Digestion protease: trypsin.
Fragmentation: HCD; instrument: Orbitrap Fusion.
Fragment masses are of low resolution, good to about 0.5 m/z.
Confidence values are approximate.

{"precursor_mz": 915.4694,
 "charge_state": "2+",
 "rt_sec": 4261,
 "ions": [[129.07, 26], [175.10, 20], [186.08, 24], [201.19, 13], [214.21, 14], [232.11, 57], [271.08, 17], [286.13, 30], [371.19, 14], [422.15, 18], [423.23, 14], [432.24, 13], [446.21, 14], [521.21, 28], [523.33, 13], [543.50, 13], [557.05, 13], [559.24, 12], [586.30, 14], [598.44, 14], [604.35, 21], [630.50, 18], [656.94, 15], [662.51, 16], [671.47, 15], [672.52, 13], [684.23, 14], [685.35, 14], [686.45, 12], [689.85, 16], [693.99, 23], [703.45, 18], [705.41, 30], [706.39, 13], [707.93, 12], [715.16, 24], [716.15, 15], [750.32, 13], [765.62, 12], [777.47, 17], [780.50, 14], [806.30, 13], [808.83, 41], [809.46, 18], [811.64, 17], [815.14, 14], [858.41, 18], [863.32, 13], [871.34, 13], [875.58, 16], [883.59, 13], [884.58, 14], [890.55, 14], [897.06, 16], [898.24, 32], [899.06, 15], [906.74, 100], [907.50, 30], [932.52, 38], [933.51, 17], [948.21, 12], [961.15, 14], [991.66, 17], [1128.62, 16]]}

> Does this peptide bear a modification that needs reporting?
None to report.

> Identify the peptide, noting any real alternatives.
NVGMGKDHTLFALVDGR
Estimated probability: 0.99

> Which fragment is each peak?
906.74 = parent-H2O++; 232.11 = y2; 808.83 = y15++; 186.08 = a2; 715.16 = y13++; 175.10 = y1; 630.50 = y6; 858.41 = y16++; 991.66 = y9; 271.08 = b3; 777.47 = y7; 1128.62 = y10; 890.55 = y8; 214.21 = b2; 446.21 = y4; 685.35 = b7-NH3; 780.50 = y14++; 559.24 = y5

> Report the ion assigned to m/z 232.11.
The peak at m/z 232.11 belongs to y2, i.e. the last 2 residues (GR), charge 1+.